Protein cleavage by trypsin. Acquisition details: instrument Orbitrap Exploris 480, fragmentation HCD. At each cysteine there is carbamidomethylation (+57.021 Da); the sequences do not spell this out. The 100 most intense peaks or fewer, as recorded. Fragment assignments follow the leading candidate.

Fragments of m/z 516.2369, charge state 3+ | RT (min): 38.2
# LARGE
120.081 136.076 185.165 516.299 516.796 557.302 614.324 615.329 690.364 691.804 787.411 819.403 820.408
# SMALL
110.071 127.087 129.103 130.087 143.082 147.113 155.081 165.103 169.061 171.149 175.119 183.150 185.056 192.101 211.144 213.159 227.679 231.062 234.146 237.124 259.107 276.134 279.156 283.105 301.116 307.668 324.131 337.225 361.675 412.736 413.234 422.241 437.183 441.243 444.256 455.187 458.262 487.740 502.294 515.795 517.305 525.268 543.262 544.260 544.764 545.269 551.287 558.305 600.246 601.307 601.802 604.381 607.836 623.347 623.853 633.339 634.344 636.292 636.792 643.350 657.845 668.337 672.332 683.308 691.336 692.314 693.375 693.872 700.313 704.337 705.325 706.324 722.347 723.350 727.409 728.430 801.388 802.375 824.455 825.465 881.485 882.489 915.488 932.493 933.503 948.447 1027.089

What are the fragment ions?
- imm F, 120.081
- imm Y, 136.076
- b11-H2O 2+, 691.804
- imm H, 110.071
- y1-H2O, 129.103
- y6, 801.388
- y7, 948.447
- y2, 234.146
- y1, 147.113
- y10 2+, 636.292
- y8 2+, 543.262
- y10 2+ iso1, 636.792
- y11 2+, 700.313
- y5, 672.332
- b2, 276.134
- internal-DAH, 324.131
- y1-NH3, 130.087
- b2-NH3, 259.107
- y4, 525.268

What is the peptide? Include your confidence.
FQDAHFEFYQSK
ID confidence: near certain

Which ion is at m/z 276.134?
The peak at m/z 276.134 is the ion b2, which here means the first 2 residues (FQ), charge 1+.